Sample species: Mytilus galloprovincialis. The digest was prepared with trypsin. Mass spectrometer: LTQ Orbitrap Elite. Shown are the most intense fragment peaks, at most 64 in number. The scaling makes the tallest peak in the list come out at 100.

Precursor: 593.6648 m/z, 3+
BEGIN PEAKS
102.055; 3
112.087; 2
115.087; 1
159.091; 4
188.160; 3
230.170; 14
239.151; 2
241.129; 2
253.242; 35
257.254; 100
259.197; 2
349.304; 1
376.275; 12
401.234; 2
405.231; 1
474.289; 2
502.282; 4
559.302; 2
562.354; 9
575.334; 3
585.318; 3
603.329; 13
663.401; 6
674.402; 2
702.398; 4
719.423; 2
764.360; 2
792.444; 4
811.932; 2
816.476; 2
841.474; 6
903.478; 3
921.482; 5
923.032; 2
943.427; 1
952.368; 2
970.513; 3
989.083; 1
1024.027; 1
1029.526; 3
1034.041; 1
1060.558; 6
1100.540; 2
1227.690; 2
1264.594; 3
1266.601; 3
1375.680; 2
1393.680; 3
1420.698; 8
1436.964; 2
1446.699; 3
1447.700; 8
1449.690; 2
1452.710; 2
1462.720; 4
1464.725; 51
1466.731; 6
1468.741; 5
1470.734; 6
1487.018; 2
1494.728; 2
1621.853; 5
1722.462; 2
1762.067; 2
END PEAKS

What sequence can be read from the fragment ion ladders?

The neutral mass of the precursor (m/z 593.6648, 3+) is 1777.973 Da.

y-ion series, C-terminus onward, starting at 19.018 (water plus a proton):
y1 376.275: +357.257 = K(+229.16)
y2 562.354: +186.079 = W
y3 663.401: +101.047 = T
y4 792.444: +129.043 = E
y5 921.482: +129.038 = E
MH+ exceeds the last y ion by 857.50, corresponding to an open gap

b ladder, starting at 1.007 for a proton, read from the N-terminus:
b2 401.234: +400.227 = a gap (could be G + N, after taking off the terminal +229.16, in either order)
b3 502.282: +101.048 = T
b4 603.329: +101.047 = T
b5 702.398: +99.069 = V

Given the precursor mass, the b ion at 702.398 and the y ion at 921.482 break bonds that are 156.11 apart: R

That gives <gap 400.227>TTVREETWK[TMT6plex]; these steps do not settle the rest.

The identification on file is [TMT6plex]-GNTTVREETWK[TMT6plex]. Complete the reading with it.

- [TMT6plex]-GN: calculated 400.227, observed 400.227
Total: 1777.973 Da calculated, 1777.973 Da from the precursor.

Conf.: 0.99
Assignments:
230.170,intact tag
603.329,b4
376.275,y1
562.354,y2
663.401,y3
1060.558,y6-NH3
841.474,b6-NH3
921.482,y5
502.282,b3
702.398,b5
792.444,y4
159.091,imm W
970.513,b7-NH3
903.478,y5-H2O
575.334,a4
102.055,imm E
585.318,b4-H2O
401.234,b2
474.289,a3
674.402,a5
259.197,a1
112.087,imm R-NH3